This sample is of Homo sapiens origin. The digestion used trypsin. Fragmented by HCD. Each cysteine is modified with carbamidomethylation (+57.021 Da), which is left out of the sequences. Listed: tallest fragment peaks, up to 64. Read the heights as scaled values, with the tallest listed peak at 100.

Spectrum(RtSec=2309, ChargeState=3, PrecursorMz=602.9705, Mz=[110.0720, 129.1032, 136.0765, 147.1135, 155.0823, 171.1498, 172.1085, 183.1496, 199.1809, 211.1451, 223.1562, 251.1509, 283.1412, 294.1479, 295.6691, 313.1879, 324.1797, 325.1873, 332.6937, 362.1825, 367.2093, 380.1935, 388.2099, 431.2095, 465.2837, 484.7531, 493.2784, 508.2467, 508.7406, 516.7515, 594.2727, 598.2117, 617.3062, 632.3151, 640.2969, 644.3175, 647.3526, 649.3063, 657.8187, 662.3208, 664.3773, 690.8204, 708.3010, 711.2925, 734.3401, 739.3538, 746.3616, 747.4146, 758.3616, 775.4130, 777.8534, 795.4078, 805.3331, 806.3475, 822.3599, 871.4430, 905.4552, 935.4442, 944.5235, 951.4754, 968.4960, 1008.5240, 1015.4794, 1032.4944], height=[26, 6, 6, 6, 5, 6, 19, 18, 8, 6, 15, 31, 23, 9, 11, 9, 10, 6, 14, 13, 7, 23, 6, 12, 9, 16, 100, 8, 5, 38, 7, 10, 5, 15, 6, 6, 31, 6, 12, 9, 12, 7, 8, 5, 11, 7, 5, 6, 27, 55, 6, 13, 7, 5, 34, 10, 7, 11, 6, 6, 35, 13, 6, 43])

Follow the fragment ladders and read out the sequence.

The precursor m/z of 602.9705 at charge 3+ translates to a neutral mass of 1805.890 Da.

y-ion ladder, read starting at the C-terminus, from H2O plus a proton (19.018):
y1 147.1135: +128.0957 = K
y2 294.1479: +147.0344 = M(+15.99)
y3 431.2095: +137.0616 = H
y4 594.2727: +163.0632 = Y
y6 822.3599: +228.0872 = possibly M + P, or N + N (order not shown)
y7 935.4442: +113.0843 = L/I
y8 1032.4944: +97.0502 = P
Whole peptide (MH+) minus the last y ion: 774.40 = an unassigned stretch

b ions in order from the N-terminus, measured from a proton (1.007):
b2 251.1509: +250.1436 = possibly H + L/I (order not shown)
b3 380.1935: +129.0426 = E
b4 493.2784: +113.0849 = L/I
b6 647.3526: +154.0742 = possibly G + P (order not shown)
b7 775.4130: +128.0604 = Q

Sequence with mass gaps: [250.1436 Da]EL[154.0742 Da]QPL[228.0872 Da]YHM[+15.9949]K. Read L as L or I.

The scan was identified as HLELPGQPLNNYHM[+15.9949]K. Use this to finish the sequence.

HL weighs 250.143, for the gap of 250.1436.
PG weighs 154.074, for the gap of 154.0742.
NN weighs 228.086, for the gap of 228.0872.
The peptide's calculated mass is 1805.888 Da.

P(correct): 0.99
Peaks accounted for:
  147.1135 y1+
  294.1479 y2+
  431.2095 y3+
  594.2727 y4+
  822.3599 y6+
  935.4442 y7+
  1032.4944 y8+
  516.7515 y8++
  657.8187 y11++
  251.1509 b2+
  380.1935 b3+
  493.2784 b4+
  295.6691 b5++
  647.3526 b6+
  324.1797 b6++
  775.4130 b7+
  388.2099 b7++
  129.1032 y1-H2O+
  367.2093 y3-CH4SO+
  644.3175 y5-CH4SO+
  758.3616 y6-CH4SO+
  805.3331 y6-NH3+
  871.4430 y7-CH4SO+
  968.4960 y8-CH4SO+
  484.7531 y8-CH4SO++
  649.3063 y11-NH3++
  362.1825 b3-H2O+
  223.1562 a2+
  465.2837 a4+
  747.4146 a7+
  155.0823 int. PG
  183.1496 int. LP-CO
  211.1451 int. LP
  283.1412 int. PGQ
  325.1873 int. PLN
  739.3538 int. PLNNYH
  110.0720 imm(H)
  136.0765 imm(Y)